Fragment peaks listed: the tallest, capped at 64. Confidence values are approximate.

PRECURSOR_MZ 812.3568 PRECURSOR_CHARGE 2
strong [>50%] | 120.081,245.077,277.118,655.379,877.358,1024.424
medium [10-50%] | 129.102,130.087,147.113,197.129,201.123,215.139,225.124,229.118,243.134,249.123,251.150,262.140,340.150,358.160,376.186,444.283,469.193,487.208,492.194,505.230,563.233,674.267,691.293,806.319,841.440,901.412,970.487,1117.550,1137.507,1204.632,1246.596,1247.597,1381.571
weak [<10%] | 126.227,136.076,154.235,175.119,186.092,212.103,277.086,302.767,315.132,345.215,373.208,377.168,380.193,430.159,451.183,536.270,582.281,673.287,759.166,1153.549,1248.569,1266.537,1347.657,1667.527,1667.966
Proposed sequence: ELDELFADQADDDK, 99%
Mods: none
Explained intensity: 59%
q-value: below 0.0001
Protein: Eukaryotic translation initiation factor 2 subunit 2 (eIF2beta, P41375)
Location: 119-132
Taxon: Drosophila melanogaster
Assigned peaks: F immonium = 120.081 | y1-H2O = 129.102 | y1-NH3 = 130.087 | y1 = 147.113 | internal LD-CO = 201.123 | a2 = 215.139 | b2-H2O = 225.124 | internal LD = 229.118 | b2 = 243.134 | internal DE = 245.077 | y2 = 262.140 | internal ADQ = 315.132 | b3-H2O = 340.150 | b3 = 358.160 | y3 = 377.168 | internal DQAD = 430.159 | b4-H2O = 469.193 | b4 = 487.208 | y4 = 492.194 | y5 = 563.233 | b5-H2O = 582.281 | y6-H2O = 673.287 | y6-NH3 = 674.267 | y6 = 691.293 | y7 = 806.319 | y8 = 877.358 | y9 = 1024.424 | y10 = 1137.507 | y11 = 1266.537 | y12 = 1381.571
Likely co-fragmented peptide: FEVEFEGEPNPTVK/2 at m/z 811.39, with b2 = 277.118 | b3 = 376.186 | y4 = 444.283 | b4 = 505.230 | y6 = 655.379 | y8 = 841.440 | y9 = 970.487 | y10 = 1117.550 | y11 = 1246.596

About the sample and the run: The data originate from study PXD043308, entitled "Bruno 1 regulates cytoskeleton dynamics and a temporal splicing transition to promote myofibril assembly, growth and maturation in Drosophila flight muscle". The sample originates from Drosophila melanogaster. The sample: material: flight muscle. The peptides come from proteins digested with trypsin. Fragmentation by HCD; spectra measured on Q Exactive HF.